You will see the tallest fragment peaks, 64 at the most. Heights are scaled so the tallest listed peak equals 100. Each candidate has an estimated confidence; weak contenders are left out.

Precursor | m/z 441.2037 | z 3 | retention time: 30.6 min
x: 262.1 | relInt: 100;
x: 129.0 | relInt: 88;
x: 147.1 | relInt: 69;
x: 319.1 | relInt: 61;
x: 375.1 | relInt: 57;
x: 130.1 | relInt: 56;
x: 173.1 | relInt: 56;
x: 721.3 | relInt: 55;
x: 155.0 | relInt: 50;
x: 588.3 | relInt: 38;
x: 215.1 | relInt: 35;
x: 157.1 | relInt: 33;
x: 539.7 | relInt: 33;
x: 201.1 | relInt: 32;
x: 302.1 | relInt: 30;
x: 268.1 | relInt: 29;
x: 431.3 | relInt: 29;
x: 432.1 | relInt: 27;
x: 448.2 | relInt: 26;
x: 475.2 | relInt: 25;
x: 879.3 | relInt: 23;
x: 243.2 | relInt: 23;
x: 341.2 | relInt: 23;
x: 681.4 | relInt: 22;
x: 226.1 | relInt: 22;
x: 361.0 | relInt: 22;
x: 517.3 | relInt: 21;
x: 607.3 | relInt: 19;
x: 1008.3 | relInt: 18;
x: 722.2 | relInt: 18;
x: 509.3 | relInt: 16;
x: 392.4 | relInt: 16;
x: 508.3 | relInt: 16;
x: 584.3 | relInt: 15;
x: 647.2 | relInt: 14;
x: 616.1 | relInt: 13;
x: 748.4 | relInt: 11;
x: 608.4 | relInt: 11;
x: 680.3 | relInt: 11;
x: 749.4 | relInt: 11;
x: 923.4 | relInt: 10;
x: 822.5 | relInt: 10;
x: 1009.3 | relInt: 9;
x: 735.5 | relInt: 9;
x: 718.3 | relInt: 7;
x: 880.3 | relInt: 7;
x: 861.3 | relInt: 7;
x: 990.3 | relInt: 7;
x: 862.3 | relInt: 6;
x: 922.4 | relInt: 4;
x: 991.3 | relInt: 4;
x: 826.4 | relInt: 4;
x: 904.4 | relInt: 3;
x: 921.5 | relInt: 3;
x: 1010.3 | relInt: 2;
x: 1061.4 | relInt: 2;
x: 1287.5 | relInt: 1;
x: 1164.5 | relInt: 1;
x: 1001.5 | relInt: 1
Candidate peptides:
1. EMAQRMDQANK (confidence 80%)
Ion assignments:
147.1,y1
616.1,b5
588.3,b10²⁺
129.0,y1-H2O
243.2,y2-H2O or b2-H2O

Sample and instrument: enzyme=trypsin. Acquisition details: instrument Orbitrap Fusion, fragmentation HCD. MS2 resolution: low (0.5 m/z tolerance).